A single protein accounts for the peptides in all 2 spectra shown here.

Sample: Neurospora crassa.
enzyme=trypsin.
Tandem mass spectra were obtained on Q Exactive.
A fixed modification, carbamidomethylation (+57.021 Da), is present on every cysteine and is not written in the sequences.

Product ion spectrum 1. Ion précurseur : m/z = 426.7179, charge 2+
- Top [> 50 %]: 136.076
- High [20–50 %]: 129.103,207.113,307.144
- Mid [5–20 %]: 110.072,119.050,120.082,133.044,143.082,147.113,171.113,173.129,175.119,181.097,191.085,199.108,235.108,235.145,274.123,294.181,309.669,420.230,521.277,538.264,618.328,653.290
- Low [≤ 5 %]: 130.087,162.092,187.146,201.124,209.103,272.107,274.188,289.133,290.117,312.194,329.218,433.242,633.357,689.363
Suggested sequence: YAPTICK (secure, 99%)
Annotation: y1-H2O 129.103; y1-NH3 130.087; imm(C(cam)) 133.044; imm(Y) 136.076; y1 147.113; int PT-CO 171.113; int PT-H2O 181.097; int PT 199.108; a2 207.113; b2 235.108; int IC 274.123; y2-H2O 289.133; y2-NH3 290.117; int PTI-H2O 294.181; y2 307.144; y5^2 309.669; int PTI 312.194; y3 420.230; y4 521.277; y5 618.328; y6 689.363

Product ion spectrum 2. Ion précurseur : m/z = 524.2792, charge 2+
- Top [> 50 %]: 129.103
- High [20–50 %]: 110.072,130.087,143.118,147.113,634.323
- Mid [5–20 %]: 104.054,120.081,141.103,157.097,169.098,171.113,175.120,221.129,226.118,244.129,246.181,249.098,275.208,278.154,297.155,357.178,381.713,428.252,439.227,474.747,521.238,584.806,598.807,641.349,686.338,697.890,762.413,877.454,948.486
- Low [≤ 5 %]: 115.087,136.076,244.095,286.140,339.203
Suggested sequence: VADKINEMK (secure, 99%)
Annotation: imm(M) 104.054; y1-H2O 129.103; y1-NH3 130.087; a2 143.118; y1 147.113; b2 171.113; int NE 244.095; int DK 244.129; y2 278.154; b3 286.140; int INE 357.178; y6^2 381.713; int ADKI 428.252; y7^2 439.227; y8^2 474.747; y4 521.238; y5 634.323; y6 762.413; y7 877.454; y8 948.486

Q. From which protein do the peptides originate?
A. MICOS complex subunit mic60 (mic60, Q7SFD8).

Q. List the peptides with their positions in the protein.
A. YAPTICK (339-345), VADKINEMK (353-361).

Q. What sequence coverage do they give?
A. Out of 672 residues, 16; that is 2%.